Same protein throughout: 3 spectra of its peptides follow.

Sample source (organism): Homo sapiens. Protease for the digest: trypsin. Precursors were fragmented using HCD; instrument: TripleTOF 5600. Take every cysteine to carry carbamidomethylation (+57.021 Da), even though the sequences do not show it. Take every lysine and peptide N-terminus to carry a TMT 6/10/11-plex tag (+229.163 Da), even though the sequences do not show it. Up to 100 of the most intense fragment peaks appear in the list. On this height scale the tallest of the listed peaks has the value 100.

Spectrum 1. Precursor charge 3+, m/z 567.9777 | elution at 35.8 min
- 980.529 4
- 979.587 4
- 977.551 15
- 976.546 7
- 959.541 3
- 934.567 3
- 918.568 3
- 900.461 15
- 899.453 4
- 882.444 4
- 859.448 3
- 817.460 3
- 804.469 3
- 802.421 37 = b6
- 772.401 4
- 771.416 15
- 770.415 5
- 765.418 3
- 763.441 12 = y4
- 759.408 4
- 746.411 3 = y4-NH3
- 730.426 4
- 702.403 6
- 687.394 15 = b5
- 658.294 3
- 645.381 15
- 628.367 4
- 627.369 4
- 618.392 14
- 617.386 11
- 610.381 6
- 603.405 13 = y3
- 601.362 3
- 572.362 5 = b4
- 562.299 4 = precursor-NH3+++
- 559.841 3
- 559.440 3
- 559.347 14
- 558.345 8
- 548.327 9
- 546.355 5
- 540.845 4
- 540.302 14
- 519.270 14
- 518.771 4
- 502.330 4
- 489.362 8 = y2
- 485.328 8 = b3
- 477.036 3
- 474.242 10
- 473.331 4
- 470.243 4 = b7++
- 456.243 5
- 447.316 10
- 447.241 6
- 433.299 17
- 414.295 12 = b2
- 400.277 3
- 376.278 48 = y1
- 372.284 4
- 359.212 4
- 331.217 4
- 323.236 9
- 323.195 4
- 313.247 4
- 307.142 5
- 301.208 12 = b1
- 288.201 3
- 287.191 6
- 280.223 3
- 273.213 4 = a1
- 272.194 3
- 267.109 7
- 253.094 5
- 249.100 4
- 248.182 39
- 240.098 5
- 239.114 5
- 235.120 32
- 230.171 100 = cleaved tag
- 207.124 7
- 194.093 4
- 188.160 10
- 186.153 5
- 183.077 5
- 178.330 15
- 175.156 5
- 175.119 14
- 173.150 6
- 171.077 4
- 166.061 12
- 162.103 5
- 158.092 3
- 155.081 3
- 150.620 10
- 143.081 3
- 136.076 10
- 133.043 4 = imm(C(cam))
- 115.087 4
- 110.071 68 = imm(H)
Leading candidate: ALASDDHCNLK
Confidence: 90%

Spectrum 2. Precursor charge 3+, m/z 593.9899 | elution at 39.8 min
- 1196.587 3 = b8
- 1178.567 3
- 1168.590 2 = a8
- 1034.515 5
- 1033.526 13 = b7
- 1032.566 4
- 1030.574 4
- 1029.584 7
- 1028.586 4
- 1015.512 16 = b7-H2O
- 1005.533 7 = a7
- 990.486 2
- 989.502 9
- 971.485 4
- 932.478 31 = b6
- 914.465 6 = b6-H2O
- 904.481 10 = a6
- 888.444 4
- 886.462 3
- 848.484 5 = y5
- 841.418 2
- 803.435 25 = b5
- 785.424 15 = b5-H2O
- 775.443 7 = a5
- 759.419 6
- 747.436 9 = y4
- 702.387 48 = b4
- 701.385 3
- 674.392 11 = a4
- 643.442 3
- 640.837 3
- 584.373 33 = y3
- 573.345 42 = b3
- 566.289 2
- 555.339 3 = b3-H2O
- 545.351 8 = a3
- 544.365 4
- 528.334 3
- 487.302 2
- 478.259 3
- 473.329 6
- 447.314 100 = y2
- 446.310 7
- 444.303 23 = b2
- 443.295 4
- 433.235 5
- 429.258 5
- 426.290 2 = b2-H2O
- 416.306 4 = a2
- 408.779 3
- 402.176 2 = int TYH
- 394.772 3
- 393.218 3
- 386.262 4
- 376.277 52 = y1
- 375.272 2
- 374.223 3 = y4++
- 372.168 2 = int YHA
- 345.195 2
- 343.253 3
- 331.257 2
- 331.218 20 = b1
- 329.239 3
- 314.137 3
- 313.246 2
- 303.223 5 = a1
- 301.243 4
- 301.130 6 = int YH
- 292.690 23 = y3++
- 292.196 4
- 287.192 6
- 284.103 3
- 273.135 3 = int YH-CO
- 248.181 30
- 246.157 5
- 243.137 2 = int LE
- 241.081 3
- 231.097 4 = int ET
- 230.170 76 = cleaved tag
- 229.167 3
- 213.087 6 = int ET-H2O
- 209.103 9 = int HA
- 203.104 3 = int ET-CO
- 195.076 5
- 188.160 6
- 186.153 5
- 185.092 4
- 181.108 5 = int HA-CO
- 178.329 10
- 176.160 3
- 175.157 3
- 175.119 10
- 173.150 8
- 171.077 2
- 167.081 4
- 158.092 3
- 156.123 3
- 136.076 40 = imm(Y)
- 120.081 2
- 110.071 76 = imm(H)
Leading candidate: TLEETETYHAK
Confidence: 99%

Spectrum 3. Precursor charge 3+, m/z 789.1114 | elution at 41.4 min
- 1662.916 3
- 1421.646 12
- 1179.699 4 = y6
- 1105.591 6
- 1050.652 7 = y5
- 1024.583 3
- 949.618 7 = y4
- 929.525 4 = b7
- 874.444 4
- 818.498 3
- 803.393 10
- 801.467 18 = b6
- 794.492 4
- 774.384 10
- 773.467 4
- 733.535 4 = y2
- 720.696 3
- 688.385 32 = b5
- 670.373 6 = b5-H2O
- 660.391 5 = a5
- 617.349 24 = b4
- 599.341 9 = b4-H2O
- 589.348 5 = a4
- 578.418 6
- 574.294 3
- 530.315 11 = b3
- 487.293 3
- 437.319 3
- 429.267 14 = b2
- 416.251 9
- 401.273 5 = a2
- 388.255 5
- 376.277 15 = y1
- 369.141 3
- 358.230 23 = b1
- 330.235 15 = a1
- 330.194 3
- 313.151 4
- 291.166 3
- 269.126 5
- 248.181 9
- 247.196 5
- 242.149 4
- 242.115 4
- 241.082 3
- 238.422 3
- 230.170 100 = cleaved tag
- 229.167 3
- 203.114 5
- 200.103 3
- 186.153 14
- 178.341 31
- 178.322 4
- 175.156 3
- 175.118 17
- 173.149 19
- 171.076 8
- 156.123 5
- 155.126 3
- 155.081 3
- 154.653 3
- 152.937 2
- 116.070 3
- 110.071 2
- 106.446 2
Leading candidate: QATSALQQEETSEKK
Confidence: 99%

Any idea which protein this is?
Myomesin-1 (MYOM1, P52179).